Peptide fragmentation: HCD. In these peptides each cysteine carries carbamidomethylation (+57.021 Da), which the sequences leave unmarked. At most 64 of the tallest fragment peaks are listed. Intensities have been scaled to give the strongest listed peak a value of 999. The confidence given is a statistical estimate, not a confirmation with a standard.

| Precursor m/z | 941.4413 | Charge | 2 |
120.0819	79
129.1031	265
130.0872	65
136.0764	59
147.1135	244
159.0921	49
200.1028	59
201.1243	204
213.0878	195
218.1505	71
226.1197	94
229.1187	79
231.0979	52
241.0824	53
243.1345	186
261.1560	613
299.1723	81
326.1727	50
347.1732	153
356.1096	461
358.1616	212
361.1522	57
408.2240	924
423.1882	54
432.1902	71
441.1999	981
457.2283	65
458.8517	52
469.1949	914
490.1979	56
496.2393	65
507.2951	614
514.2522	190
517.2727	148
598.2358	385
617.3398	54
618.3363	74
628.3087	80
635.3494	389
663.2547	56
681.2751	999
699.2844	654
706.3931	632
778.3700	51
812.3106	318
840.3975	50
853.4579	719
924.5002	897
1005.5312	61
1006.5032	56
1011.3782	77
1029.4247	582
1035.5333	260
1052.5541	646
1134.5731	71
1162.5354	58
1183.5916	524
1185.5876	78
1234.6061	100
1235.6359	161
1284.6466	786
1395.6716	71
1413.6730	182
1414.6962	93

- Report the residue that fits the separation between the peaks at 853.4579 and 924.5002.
  The spacing of 71.0423 matches alanine (A), whose residue mass is 71.0371.

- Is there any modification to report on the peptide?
  Yes. On the peptide: cyclisation to pyroglutamate on the N-terminus.

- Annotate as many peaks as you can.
  b6-H2O+: 681.2751
a4+: 441.1999
y3+: 408.2240
b4+: 469.1949
y8+: 924.5002
y11+: 1284.6466
y7+: 853.4579
b6+: 699.2844
y9+: 1052.5541
y6+: 706.3931
y4+: 507.2951
y2+: 261.1560
b9+: 1029.4247
y10+: 1183.5916
b3+: 356.1096
y5+: 635.3494
b5+: 598.2358
b7-H2O+: 812.3106
y1-H2O+: 129.1031
y9-NH3+: 1035.5333
y1+: 147.1135
EDL internal: 358.1616
DL-CO internal: 201.1243
a2+: 213.0878
LE internal: 243.1345
y12+: 1413.6730
QAF internal: 347.1732
AQV internal: 299.1723
F immonium: 120.0819
DL internal: 229.1187
y5-NH3+: 618.3363
TMQA internal: 432.1902
y12-H2O+: 1395.6716
y1-NH3+: 130.0872
QA internal: 200.1028
TMQ internal: 361.1522
ETMQ internal: 490.1979
b2+: 241.0824
ET internal: 231.0979

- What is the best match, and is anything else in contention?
  (pyro)-QEDLETMQAFAQVFNK
ID confidence: 0.99

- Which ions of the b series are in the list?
  b2, b3, b4, b5, b6 and b9.

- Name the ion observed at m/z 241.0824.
  Assignment for m/z 241.0824: b2+, i.e. the first 2 residues (QE), charge 1+.